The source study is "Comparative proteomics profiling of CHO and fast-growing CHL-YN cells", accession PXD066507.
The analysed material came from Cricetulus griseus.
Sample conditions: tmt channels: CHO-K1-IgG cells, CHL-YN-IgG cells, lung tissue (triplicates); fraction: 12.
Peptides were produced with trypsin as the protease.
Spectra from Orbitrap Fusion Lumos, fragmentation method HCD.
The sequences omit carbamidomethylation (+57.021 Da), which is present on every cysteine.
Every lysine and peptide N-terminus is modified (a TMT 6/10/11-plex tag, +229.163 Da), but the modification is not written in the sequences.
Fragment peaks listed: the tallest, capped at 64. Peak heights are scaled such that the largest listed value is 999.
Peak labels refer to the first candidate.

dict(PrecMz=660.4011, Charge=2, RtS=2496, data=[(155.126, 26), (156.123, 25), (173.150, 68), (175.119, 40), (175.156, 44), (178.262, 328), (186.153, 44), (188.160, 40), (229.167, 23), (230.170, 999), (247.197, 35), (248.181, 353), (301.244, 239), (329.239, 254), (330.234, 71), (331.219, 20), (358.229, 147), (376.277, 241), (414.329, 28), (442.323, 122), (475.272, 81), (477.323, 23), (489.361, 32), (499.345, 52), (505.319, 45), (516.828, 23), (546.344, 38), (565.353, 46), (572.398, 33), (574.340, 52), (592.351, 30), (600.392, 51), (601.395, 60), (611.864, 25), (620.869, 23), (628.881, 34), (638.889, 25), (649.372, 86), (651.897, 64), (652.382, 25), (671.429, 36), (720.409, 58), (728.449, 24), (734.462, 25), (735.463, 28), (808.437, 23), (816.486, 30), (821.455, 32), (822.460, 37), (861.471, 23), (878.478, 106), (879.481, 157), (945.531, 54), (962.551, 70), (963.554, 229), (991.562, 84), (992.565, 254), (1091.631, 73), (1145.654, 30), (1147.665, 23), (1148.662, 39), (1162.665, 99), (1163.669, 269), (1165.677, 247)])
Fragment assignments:
  376.277 y1 +K
  505.319 y2 +E
  592.351 y3 +S
  649.372 y4 +G
  720.409 y5 +A
  821.455 y6 +T
  878.478 y7 +G
  991.562 y8 +L
  329.239 b1 +V
  442.323 b2 +L
  499.345 b3 +G
  600.392 b4 +T
  671.429 b5 +A
  728.449 b6 +G
  574.340 y3-18
  301.244 a1
  414.329 a2
  572.398 a4
  230.170 tag ion
First choice: VLGTAGSEK
Conf.: 0.99
Modified residues: only the fixed ones
Chemical formula: C52[13C]8H104N12[15N]2O18
Calculated mass: 1318.7862 Da
Mass error: +1.1 ppm
Intensity explained: 43%
Cleavages seen: 8 of 8
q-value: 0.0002
Measured neutral mass: 1318.788 Da
Order taken from the database: none